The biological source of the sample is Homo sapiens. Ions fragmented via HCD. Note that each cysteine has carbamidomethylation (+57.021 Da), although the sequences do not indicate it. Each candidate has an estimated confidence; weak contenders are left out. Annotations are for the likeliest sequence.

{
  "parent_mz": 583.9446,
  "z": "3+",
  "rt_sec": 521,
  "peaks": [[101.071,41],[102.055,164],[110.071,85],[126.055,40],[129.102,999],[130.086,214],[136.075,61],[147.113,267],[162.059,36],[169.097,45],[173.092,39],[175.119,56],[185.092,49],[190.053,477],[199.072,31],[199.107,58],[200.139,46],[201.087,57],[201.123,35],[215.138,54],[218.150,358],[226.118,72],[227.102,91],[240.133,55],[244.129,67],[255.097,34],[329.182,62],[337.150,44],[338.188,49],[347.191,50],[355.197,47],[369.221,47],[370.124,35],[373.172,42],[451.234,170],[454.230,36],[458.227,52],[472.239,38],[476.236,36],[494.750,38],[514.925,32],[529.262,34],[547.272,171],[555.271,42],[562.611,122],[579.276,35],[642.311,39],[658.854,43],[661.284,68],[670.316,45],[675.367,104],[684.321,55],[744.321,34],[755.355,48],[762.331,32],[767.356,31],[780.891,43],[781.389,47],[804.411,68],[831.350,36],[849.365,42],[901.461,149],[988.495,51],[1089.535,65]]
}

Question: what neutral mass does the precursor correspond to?
M = (m/z − 1.00728) × 3 = 1748.812 Da.

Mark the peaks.
147.113 is y1+ | 218.150 is y2+ | 347.191 is y3+ | 476.236 is y4+ | 547.272 is y5+ | 675.367 is y6+ | 338.188 is y6++ | 804.411 is y7+ | 901.461 is y8+ | 451.234 is y8++ | 988.495 is y9+ | 494.750 is y9++ | 1089.535 is y10+ | 658.854 is y12++ | 780.891 is y14++ | 190.053 is b1+ | 661.284 is b5+ | 762.331 is b6+ | 849.365 is b7+ | 129.102 is y1-H2O+ | 130.086 is y1-NH3+ | 200.139 is y2-H2O+ | 201.123 is y2-NH3+ | 329.182 is y3-H2O+ | 458.227 is y4-H2O+ | 529.262 is y5-H2O+ | 255.097 is b2-CH4SO+ | 370.124 is b3-CH4SO+ | 744.321 is b6-H2O+ | 831.350 is b7-H2O+ | 162.059 is a1+ | 562.611 is parent-CH4SO+++ | 173.092 is internal AE-CO | 185.092 is internal SP | 199.107 is internal PE-CO | 201.087 is internal AE | 227.102 is internal PE | 244.129 is internal DK | 355.197 is internal PEK | 373.172 is internal EDK | 472.239 is internal EDKV | 684.321 is internal PEKAEE | 102.055 is imm E | 781.389 is y14++ isotope

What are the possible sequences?
1. (ac)-M(ox)EDKVTSPEKAEEAK (prob. 0.99)

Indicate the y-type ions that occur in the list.
y1, y2, y3, y4, y5, y6, y7, y8, y9, y10, y12 and y14.

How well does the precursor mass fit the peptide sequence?
Calc. m/z 583.9452, error -1.1 ppm.

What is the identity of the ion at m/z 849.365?
You are looking at b7+ at m/z 849.365, which corresponds to the first 7 residues (MEDKVTS), charge 1+.

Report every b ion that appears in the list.
b1, b5, b6 and b7.